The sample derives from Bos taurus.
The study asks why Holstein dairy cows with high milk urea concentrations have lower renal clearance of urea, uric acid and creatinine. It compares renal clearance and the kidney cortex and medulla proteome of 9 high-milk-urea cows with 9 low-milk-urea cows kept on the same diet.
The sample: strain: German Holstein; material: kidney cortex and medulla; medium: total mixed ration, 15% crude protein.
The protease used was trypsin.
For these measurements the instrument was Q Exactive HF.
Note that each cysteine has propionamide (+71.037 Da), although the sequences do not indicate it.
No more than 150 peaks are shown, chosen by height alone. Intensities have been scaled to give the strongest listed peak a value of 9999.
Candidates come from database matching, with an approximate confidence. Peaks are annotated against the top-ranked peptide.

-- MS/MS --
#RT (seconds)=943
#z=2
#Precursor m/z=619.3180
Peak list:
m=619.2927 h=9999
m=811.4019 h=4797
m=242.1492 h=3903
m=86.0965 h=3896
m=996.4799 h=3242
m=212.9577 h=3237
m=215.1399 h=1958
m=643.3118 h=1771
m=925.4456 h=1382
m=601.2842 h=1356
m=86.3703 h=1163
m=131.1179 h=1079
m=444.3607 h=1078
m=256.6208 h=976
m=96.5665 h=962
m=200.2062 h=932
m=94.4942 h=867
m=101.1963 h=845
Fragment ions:
y5 643.3118
y7 811.4019
y8 925.4456
y9 996.4799
b2 242.1492
Imm-L/I 86.0965
Assignment: IQANPAPQNER - high, 90%
Monoisotopic mass: 1236.6211 Da; Explained intensity: 44%; Bond coverage: 4 of 10; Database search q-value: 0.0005; Protein: alpha-1,2-Mannosidase (MAN1B1, G3MXQ8); Position in protein: 195-205; Species: Bos taurus; Neutral mass: 1236.621 Da